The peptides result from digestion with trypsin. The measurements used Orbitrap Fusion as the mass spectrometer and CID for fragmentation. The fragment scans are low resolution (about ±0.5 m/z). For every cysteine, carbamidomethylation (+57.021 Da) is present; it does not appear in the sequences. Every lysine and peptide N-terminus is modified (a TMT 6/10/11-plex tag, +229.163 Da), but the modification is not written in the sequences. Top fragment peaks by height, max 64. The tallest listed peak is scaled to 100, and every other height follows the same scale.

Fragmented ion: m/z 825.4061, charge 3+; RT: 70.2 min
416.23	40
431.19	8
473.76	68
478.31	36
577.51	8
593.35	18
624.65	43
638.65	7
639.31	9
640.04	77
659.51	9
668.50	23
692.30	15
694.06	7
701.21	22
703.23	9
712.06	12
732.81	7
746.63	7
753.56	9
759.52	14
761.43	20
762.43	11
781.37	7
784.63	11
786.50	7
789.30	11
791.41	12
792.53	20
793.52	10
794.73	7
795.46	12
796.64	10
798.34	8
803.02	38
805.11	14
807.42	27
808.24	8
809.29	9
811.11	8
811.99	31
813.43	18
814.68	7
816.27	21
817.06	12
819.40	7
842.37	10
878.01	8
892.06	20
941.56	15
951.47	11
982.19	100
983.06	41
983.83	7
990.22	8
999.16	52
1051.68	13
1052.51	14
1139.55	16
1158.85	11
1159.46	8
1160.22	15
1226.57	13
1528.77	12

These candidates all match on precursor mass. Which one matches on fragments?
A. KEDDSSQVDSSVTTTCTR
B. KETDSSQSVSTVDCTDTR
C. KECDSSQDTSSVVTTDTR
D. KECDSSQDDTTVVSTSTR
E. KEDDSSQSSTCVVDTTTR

Option E: KEDDSSQSSTCVVDTTTR.

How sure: confident
Peak annotations: 416.23 (b(3)^2), 473.76 (b(4)^2), 478.31 (y(4)), 593.35 (y(5)), 624.65 (b(7)^2), 668.50 (b(8)^2), 692.30 (y(6)), 712.06 (b(9)^2), 753.56 (b(10)-H2O^2), 791.41 (y(7)), 813.43 (b(3)-H2O or y(15)-H2O^2), 819.40 (precursor-H2O^3), 842.37 (b(11)^2), 892.06 (b(12)^2), 941.56 (b(13)^2), 951.47 (y(8)), 990.22 (b(14)-H2O^2), 999.16 (b(14)^2), 1052.51 (y(9)), 1139.55 (y(10)), 1226.57 (y(11)), 1528.77 (y(14))